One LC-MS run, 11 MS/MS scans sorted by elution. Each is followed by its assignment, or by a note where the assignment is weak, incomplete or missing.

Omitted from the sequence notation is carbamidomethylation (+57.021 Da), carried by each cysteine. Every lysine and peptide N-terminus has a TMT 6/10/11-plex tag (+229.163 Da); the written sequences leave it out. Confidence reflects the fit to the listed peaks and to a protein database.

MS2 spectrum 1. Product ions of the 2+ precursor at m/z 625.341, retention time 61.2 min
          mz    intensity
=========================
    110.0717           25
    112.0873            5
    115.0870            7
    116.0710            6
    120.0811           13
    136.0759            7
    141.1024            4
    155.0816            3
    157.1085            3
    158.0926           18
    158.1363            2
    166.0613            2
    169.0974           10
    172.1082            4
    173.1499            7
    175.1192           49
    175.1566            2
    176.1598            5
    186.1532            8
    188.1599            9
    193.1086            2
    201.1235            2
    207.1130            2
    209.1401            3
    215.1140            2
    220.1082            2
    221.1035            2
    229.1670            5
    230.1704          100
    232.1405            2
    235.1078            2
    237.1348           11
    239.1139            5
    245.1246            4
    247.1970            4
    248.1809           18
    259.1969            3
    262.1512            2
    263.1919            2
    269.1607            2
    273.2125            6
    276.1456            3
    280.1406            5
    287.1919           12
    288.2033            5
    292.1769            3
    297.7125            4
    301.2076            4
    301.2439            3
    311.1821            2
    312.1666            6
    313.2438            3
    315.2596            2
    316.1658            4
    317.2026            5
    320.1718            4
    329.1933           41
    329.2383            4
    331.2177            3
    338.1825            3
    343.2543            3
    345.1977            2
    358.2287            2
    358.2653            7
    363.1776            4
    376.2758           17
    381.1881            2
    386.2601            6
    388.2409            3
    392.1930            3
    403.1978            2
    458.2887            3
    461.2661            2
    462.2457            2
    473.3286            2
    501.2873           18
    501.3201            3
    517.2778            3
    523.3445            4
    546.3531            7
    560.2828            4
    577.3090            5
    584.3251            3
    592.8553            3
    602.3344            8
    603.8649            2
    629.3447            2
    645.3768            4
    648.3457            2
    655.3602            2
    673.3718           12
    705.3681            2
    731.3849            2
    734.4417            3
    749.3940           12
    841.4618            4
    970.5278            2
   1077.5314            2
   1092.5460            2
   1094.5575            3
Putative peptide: GVDTAPAFSR
Est. probability: 0.99
Stretches of unproven order: P6-A7
Matched peaks:
m/z 112.09: R-NH3 immonium
m/z 120.08: F immonium
m/z 157.11: y1-H2O+
m/z 158.09: y1-NH3+
m/z 175.12: y1+
m/z 230.17: intact tag
m/z 245.12: y2-NH3+
m/z 259.20: a1+
m/z 262.15: y2+
m/z 287.19: b1+
m/z 316.17: y6-NH3++
m/z 358.27: a2+
m/z 386.26: b2+
m/z 392.19: y3-NH3+
m/z 403.20: int(PAFS)
m/z 462.25: y4-H2O+
m/z 501.29: b3+
m/z 560.28: y5-NH3+
m/z 577.31: y5+
m/z 584.33: b4-H2O+
m/z 602.33: b4+
m/z 645.38: a5+
m/z 648.35: y6+
m/z 655.36: b5-H2O+
m/z 673.37: b5+
m/z 731.38: y7-H2O+
m/z 749.39: y7+
m/z 841.46: b7+
m/z 970.53: b8-H2O+

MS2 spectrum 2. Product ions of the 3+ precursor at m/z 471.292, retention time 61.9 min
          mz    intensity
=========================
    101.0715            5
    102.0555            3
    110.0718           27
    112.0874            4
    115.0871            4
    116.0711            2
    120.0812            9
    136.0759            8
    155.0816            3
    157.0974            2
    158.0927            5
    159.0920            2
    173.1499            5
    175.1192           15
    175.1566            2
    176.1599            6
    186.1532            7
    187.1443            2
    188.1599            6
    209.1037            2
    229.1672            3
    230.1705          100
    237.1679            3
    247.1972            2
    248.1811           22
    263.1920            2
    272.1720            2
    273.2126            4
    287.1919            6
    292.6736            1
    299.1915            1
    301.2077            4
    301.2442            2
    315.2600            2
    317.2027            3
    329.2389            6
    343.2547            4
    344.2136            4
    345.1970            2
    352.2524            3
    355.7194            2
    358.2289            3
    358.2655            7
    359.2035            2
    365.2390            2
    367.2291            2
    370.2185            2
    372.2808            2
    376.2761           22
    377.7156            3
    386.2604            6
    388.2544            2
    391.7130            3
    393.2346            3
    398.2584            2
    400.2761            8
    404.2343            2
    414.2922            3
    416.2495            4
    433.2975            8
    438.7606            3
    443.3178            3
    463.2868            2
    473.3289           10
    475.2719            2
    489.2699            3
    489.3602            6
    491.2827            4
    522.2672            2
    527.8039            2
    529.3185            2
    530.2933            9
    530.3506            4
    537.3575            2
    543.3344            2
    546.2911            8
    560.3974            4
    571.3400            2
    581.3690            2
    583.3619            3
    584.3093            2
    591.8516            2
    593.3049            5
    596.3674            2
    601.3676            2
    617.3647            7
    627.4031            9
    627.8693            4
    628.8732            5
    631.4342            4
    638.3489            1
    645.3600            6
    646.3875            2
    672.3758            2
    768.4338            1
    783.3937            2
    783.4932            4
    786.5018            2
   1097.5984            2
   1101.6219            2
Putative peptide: WNVRPGPK
Est. probability: 0.90
Stretches of unproven order: V3-R4
Matched peaks:
m/z 112.09: R-NH3 immonium
m/z 159.09: W immonium
m/z 230.17: intact tag
m/z 237.17: y2++
m/z 358.27: y1-H2O+
m/z 376.28: y1+
m/z 388.25: a1+
m/z 393.23: b4++
m/z 416.25: b1+
m/z 473.33: y2+
m/z 530.29: b2+
m/z 530.35: y3+
m/z 601.37: a3+
m/z 627.40: y4+
m/z 768.43: b4-NH3+

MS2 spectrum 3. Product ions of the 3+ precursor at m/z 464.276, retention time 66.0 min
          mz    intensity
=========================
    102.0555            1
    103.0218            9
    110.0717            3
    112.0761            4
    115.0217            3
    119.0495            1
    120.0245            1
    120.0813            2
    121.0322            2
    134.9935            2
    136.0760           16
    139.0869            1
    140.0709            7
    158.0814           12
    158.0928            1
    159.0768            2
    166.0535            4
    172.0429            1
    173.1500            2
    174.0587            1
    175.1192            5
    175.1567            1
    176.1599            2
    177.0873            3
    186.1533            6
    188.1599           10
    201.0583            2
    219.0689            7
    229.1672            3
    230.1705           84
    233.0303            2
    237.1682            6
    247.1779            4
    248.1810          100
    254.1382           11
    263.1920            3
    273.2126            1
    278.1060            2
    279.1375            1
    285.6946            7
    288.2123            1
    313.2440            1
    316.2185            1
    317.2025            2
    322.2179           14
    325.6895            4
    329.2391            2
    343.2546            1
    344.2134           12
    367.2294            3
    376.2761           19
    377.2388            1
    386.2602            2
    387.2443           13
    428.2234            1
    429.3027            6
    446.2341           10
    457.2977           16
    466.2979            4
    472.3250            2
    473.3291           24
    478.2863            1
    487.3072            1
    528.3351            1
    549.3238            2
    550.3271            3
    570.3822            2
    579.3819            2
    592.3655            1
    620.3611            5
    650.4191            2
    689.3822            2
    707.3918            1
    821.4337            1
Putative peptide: NLYSNPPK
Est. probability: 0.99
Stretches of unproven order: none
Matched peaks:
m/z 136.08: Y immonium
m/z 230.17: intact tag
m/z 237.17: y2++
m/z 285.69: y3++
m/z 316.22: a1+
m/z 344.21: b1+
m/z 376.28: y1+
m/z 429.30: a2+
m/z 457.30: b2+
m/z 473.33: y2+
m/z 570.38: y3+
m/z 592.37: a3+
m/z 620.36: b3+
m/z 689.38: b4-H2O+
m/z 707.39: b4+
m/z 821.43: b5+

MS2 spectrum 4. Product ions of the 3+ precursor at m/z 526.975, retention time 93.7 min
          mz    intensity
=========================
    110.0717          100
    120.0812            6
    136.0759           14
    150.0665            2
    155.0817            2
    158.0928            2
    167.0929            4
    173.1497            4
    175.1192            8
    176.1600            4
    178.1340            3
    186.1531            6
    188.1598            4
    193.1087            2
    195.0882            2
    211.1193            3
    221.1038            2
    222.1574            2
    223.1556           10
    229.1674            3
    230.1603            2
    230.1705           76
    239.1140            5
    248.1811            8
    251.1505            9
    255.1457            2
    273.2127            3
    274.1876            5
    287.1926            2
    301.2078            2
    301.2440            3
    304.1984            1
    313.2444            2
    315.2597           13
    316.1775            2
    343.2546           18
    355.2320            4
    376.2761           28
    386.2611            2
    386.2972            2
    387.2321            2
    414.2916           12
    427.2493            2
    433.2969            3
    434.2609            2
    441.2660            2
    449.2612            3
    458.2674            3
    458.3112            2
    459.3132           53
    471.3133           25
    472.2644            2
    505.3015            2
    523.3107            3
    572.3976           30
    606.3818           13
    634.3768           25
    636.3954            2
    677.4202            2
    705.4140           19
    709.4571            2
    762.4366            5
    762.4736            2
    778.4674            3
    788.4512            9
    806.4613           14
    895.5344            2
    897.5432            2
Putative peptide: IAGYATHLM[Oxidation]K
Est. probability: 0.99
Stretches of unproven order: none
Matched peaks:
m/z 110.07: H immonium
m/z 136.08: Y immonium
m/z 211.12: int(TH-CO)
m/z 221.10: int(TH-H2O)
m/z 223.16: int(HL-CO)
m/z 230.17: intact tag
m/z 239.11: int(TH)
m/z 251.15: int(HL)
m/z 315.26: a1+
m/z 343.25: b1+
m/z 355.23: y4-CH4SO++
m/z 376.28: y1+
m/z 386.30: a2+
m/z 387.23: y4++
m/z 414.29: b2+
m/z 459.31: y2-CH4SO+
m/z 471.31: b3+
m/z 472.26: b7++
m/z 505.30: y2-H2O+
m/z 523.31: y2+
m/z 572.40: y3-CH4SO+
m/z 606.38: a4+
m/z 634.38: b4+
m/z 636.40: y3+
m/z 677.42: a5+
m/z 705.41: b5+
m/z 709.46: y4-CH4SO+
m/z 778.47: a6+
m/z 788.45: b6-H2O+
m/z 806.46: b6+

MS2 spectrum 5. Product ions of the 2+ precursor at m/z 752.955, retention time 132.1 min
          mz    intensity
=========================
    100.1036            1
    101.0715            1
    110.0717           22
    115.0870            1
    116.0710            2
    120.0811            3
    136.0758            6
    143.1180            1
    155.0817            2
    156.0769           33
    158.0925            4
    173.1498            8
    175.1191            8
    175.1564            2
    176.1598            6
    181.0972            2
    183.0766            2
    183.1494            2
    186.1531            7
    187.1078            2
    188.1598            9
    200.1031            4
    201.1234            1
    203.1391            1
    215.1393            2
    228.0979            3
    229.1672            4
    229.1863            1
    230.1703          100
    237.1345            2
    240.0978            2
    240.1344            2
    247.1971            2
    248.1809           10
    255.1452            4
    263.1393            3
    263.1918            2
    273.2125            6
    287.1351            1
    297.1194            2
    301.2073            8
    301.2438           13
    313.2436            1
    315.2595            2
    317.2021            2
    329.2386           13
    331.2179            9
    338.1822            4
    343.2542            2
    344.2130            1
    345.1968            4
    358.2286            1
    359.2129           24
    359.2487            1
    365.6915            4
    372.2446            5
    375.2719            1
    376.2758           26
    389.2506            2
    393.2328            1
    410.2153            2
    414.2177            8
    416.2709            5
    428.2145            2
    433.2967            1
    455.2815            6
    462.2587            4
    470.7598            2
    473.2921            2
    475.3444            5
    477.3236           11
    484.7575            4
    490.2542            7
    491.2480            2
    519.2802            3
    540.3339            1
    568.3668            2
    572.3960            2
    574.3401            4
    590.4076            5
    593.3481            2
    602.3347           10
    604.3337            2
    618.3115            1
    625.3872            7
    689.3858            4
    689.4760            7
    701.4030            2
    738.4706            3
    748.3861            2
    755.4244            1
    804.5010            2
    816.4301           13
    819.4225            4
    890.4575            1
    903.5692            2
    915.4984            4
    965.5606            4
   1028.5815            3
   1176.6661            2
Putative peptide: VSGEVDVLTK
Est. probability: 0.99
Stretches of unproven order: none
Matched peaks:
m/z 230.17: intact tag
m/z 301.24: a1+
m/z 329.24: b1+
m/z 359.25: y1-NH3+
m/z 376.28: y1+
m/z 416.27: b2+
m/z 455.28: b3-H2O+
m/z 473.29: b3+
m/z 477.32: y2+
m/z 572.40: y3-H2O+
m/z 574.34: a4+
m/z 590.41: y3+
m/z 602.33: b4+
m/z 689.48: y4+
m/z 701.40: b5+
m/z 804.50: y5+
m/z 816.43: b6+
m/z 903.57: y6+
m/z 915.50: b7+
m/z 1028.58: b8+
m/z 1176.67: y9+

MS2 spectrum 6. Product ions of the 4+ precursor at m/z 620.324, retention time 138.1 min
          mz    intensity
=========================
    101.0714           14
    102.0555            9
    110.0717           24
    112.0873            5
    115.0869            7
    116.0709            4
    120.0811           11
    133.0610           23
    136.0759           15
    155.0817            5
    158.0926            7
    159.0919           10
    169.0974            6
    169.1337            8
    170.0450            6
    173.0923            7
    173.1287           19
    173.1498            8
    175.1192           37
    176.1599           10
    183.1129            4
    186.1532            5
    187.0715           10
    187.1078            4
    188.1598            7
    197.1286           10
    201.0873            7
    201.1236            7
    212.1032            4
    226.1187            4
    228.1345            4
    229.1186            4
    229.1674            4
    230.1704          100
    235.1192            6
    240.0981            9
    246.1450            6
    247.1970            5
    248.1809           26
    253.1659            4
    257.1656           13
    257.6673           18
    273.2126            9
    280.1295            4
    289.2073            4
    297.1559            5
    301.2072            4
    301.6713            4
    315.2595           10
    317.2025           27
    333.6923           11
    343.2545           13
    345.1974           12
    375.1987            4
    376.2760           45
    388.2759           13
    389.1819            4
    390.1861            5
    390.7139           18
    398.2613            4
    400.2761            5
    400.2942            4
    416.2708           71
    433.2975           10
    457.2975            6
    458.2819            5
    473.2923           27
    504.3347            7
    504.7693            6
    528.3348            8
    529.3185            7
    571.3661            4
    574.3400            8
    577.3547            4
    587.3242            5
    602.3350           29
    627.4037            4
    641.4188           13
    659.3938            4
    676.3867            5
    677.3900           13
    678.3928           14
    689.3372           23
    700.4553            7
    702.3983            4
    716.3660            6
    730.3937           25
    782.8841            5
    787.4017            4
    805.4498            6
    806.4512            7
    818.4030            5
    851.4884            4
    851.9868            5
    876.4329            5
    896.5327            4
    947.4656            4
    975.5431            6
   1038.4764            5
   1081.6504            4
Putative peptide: SVGEQLAEQLRPHDGAWAER
Est. probability: 0.99
Stretches of unproven order: E8-R11, P12-D14, G15-W17, A18-E19
Matched peaks:
m/z 101.07: Q immonium
m/z 102.06: E immonium
m/z 110.07: H immonium
m/z 112.09: R-NH3 immonium
m/z 158.09: y1-NH3+
m/z 159.09: W immonium
m/z 175.12: y1+
m/z 230.17: intact tag
m/z 289.21: a1+
m/z 317.20: b1+
m/z 375.20: y3+
m/z 388.28: a2+
m/z 398.26: b2-H2O+
m/z 416.27: b2+
m/z 473.29: b3+
m/z 574.34: a4+
m/z 602.34: b4+
m/z 689.34: y6+
m/z 702.40: a5+
m/z 730.39: b5+
m/z 782.88: y13++
m/z 818.40: y14++
m/z 1038.48: y9+

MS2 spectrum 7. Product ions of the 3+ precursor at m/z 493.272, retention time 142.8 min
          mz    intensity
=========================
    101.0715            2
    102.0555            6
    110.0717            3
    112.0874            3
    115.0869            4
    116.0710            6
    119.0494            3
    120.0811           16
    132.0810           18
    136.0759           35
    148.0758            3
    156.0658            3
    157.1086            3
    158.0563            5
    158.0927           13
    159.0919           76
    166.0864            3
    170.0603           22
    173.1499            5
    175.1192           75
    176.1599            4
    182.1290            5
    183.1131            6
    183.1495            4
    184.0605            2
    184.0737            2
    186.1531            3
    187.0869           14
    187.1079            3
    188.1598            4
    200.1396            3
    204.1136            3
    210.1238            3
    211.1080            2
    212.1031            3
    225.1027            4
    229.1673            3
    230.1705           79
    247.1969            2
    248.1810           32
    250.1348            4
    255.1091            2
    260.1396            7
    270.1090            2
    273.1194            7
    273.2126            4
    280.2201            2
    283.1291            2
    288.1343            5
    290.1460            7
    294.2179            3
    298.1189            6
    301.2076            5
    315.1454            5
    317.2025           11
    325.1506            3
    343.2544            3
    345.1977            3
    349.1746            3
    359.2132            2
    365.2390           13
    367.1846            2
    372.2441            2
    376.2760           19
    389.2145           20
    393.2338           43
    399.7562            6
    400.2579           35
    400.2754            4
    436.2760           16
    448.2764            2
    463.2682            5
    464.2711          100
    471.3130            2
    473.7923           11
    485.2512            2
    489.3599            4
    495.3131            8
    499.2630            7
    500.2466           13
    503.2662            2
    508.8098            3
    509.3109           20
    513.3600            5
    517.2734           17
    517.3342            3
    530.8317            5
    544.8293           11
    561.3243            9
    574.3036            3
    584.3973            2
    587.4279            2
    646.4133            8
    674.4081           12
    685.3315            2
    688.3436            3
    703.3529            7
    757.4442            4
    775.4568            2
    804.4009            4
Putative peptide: YAPITWQVDR
Est. probability: 0.99
Stretches of unproven order: none
Matched peaks:
m/z 101.07: Q immonium
m/z 112.09: R-NH3 immonium
m/z 136.08: Y immonium
m/z 157.11: y1-H2O+
m/z 158.09: y1-NH3+
m/z 159.09: W immonium
m/z 175.12: y1+
m/z 230.17: intact tag
m/z 250.13: y4-H2O++
m/z 260.14: int(TW-CO)
m/z 273.12: y2-NH3+
m/z 288.13: int(TW)
m/z 290.15: y2+
m/z 315.15: int(WQ)
m/z 365.24: a1+
m/z 389.21: y3+
m/z 393.23: b1+
m/z 436.28: a2+
m/z 464.27: b2+
m/z 499.26: y4-H2O+
m/z 500.25: y4-NH3+
m/z 517.27: y4+
m/z 561.32: b3+
m/z 646.41: a4+
m/z 674.41: b4+
m/z 703.35: y5+
m/z 757.44: b5-H2O+
m/z 775.46: b5+
m/z 804.40: y6+

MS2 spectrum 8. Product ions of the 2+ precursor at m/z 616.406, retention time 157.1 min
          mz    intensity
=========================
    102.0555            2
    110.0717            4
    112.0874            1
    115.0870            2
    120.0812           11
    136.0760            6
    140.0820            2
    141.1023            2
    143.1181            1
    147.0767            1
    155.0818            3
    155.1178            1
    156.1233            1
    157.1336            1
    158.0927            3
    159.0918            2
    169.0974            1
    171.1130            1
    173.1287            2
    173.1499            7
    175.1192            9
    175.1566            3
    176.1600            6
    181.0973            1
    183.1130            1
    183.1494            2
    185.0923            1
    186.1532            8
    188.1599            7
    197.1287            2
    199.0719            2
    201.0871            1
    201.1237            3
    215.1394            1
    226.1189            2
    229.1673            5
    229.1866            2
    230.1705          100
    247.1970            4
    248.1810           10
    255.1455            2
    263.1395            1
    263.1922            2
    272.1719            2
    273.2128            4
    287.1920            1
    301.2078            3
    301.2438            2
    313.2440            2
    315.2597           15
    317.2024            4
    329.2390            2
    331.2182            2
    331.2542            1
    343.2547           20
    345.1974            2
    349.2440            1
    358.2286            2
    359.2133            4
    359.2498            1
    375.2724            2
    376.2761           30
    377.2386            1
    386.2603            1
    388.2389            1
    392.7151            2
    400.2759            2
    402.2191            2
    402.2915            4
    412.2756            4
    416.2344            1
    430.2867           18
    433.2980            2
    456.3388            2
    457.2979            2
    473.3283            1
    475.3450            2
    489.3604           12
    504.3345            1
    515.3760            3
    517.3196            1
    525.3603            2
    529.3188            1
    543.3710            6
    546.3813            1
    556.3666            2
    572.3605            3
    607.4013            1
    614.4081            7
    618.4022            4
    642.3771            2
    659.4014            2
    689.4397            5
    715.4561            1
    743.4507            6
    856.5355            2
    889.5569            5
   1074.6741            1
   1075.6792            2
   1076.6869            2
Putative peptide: ISLAELK
Est. probability: 0.50
Close rivals: LSIAELK, 0.50
The sequence fits with Ile and with Leu.
Matched peaks (top candidate):
m/z 102.06: E immonium
m/z 230.17: intact tag
m/z 315.26: a1+
m/z 343.25: b1+
m/z 359.25: y1-NH3+
m/z 376.28: y1+
m/z 402.29: a2+
m/z 412.28: b2-H2O+
m/z 430.29: b2+
m/z 489.36: y2+
m/z 515.38: a3+
m/z 525.36: b3-H2O+
m/z 543.37: b3+
m/z 607.40: precursor-H2O++
m/z 614.41: b4+
m/z 618.40: y3+
m/z 689.44: y4+
m/z 715.46: a5+
m/z 743.45: b5+
m/z 856.54: b6+
m/z 889.56: y6+

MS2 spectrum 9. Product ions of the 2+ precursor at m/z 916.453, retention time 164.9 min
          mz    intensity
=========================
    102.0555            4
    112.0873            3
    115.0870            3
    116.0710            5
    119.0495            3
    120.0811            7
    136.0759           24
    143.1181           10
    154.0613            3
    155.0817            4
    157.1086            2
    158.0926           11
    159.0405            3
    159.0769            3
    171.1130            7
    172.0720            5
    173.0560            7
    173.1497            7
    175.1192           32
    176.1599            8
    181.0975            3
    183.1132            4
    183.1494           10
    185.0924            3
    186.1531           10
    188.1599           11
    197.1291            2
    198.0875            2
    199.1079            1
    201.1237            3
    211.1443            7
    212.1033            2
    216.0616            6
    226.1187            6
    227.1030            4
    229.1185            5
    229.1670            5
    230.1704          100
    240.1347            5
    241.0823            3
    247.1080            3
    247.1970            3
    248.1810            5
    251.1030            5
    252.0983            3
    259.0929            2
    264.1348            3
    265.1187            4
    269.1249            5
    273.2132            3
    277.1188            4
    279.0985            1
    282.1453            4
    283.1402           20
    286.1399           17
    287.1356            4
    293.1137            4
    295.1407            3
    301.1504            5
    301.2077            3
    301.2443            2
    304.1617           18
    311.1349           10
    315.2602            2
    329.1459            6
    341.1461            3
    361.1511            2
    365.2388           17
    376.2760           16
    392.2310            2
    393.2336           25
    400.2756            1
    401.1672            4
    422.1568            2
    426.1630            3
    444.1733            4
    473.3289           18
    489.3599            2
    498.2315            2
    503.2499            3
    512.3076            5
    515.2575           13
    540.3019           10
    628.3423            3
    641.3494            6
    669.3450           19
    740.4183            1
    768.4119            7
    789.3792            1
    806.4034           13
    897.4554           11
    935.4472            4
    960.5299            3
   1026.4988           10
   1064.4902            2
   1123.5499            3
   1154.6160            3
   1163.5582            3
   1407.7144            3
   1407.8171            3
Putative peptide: YFEVEEPIYEER
Est. probability: 0.99
Stretches of unproven order: I8-E10
Matched peaks:
m/z 102.06: E immonium
m/z 112.09: R-NH3 immonium
m/z 120.08: F immonium
m/z 136.08: Y immonium
m/z 157.11: y1-H2O+
m/z 158.09: y1-NH3+
m/z 175.12: y1+
m/z 230.17: intact tag
m/z 287.14: y2-NH3+
m/z 304.16: y2+
m/z 365.24: a1+
m/z 393.23: b1+
m/z 422.16: int(YEE)
m/z 503.25: int(EPIY)
m/z 512.31: a2+
m/z 540.30: b2+
m/z 641.35: a3+
m/z 669.35: b3+
m/z 740.42: a4+
m/z 768.41: b4+
m/z 789.38: y6-NH3+
m/z 806.40: y6+
m/z 897.46: b5+
m/z 935.45: y7+
m/z 1026.50: b6+
m/z 1064.49: y8+
m/z 1123.55: b7+
m/z 1163.56: y9+

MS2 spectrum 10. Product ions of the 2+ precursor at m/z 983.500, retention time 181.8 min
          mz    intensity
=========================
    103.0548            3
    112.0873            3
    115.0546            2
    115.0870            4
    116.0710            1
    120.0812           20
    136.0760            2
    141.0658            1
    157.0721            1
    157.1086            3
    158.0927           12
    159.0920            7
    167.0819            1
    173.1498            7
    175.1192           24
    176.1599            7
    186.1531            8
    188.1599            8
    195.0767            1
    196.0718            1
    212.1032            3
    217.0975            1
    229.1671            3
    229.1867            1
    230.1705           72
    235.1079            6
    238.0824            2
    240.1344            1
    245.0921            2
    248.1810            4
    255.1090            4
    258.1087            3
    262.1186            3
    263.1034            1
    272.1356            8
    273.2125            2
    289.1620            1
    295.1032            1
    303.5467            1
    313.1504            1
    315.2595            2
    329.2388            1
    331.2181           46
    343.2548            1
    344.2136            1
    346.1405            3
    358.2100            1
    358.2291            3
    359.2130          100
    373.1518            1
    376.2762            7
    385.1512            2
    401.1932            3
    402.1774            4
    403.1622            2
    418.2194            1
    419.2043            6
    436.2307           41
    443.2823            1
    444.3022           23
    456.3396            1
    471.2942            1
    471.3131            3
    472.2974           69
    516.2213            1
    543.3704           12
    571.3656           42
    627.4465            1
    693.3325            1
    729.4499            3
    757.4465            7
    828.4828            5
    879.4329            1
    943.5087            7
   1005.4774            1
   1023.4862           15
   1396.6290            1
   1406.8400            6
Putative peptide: ELVWADGSSVAADFNR
Est. probability: 0.99
Stretches of unproven order: G7-S8, S9-V10, A11-D13
Matched peaks:
m/z 112.09: R-NH3 immonium
m/z 120.08: F immonium
m/z 157.11: y1-H2O+
m/z 158.09: y1-NH3+
m/z 159.09: W immonium
m/z 175.12: y1+
m/z 230.17: intact tag
m/z 235.11: int(DF-CO)
m/z 258.11: int(AAD)
m/z 262.12: int(FN)
m/z 263.10: int(DF)
m/z 272.14: y2-NH3+
m/z 289.16: y2+
m/z 331.22: a1+
m/z 359.21: b1+
m/z 373.15: int(WAD)
m/z 418.22: y3-H2O+
m/z 419.20: y3-NH3+
m/z 436.23: y3+
m/z 444.30: a2+
m/z 472.30: b2+
m/z 543.37: a3+
m/z 571.37: b3+
m/z 693.33: y6+
m/z 729.45: a4+
m/z 757.45: b4+
m/z 828.48: b5+
m/z 879.43: y8+
m/z 943.51: b6+
m/z 1005.48: y10-H2O+
m/z 1023.49: y10+

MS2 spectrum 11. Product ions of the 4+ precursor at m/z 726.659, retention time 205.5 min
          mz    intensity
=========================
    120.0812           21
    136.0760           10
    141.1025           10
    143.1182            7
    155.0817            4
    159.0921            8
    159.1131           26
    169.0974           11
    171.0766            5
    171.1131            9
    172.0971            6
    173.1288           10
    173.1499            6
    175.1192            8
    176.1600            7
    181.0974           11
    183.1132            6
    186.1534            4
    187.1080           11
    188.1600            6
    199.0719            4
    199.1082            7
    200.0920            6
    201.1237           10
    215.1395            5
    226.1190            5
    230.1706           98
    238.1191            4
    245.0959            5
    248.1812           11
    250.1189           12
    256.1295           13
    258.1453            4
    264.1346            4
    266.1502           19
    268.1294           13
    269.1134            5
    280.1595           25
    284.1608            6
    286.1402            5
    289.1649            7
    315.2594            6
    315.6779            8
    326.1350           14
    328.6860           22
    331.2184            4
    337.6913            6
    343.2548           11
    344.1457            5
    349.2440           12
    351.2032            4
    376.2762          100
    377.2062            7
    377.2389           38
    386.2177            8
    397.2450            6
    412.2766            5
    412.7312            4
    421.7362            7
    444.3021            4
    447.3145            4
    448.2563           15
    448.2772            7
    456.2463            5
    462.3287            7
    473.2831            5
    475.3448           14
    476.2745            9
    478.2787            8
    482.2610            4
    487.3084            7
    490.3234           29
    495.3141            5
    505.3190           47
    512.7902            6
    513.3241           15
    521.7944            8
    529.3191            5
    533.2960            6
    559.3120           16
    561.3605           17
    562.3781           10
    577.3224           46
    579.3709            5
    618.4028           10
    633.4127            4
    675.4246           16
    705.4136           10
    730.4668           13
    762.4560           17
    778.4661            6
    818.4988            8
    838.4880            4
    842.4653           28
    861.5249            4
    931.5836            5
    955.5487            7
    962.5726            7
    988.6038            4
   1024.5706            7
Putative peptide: M[Oxidation]VTPPALSVSVESPTSITVSGLEK
Est. probability: 0.99
Stretches of unproven order: P4-A6, S8-I17
Matched peaks:
m/z 230.17: intact tag
m/z 258.15: int(SGL)
m/z 266.15: int(PPA)
m/z 268.13: int(SPT-H2O)
m/z 286.14: int(SPT)
m/z 376.28: y1+
m/z 377.21: b1+
m/z 412.28: b2-CH4SO+
m/z 448.28: a2+
m/z 476.27: b2+
m/z 487.31: y2-H2O+
m/z 505.32: y2+
m/z 513.32: b3-CH4SO+
m/z 559.31: b3-H2O+
m/z 577.32: b3+
m/z 618.40: y3+
m/z 675.42: y4+
m/z 762.46: y5+
m/z 778.47: b6-CH4SO+
m/z 842.47: b6+
m/z 861.52: y6+
m/z 955.55: b7+
m/z 962.57: y7+
m/z 1024.57: b8-H2O+

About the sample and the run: This sample is of Emiliania huxleyi origin. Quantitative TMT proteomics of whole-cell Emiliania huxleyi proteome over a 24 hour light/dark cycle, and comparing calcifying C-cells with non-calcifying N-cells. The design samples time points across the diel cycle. The peptides come from proteins digested with trypsin. The instrument was Q Exactive HF, and the fragmentation method was HCD.